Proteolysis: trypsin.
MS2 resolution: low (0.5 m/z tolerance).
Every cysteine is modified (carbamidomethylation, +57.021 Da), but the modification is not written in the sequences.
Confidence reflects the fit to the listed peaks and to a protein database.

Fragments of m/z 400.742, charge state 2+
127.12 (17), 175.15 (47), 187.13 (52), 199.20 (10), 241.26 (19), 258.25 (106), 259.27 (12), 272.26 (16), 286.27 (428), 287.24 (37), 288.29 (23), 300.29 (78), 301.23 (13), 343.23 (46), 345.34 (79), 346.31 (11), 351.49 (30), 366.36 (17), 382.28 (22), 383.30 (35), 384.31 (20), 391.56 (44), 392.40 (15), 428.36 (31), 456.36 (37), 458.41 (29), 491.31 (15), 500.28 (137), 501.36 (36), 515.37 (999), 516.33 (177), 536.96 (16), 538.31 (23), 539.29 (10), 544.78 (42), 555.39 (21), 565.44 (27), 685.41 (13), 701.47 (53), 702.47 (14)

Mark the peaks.
175.15 y1 | 288.29 y2 | 345.34 y3 | 458.41 y4 | 515.37 y5 | 701.47 y6 | 351.49 y6^2 | 286.27 b2 | 343.23 b3 | 456.36 b4 | 258.25 a2 | 428.36 a4 | 516.33 y5+i | 702.47 y6+i

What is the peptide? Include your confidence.
VWGIGLR, almost certain, 99%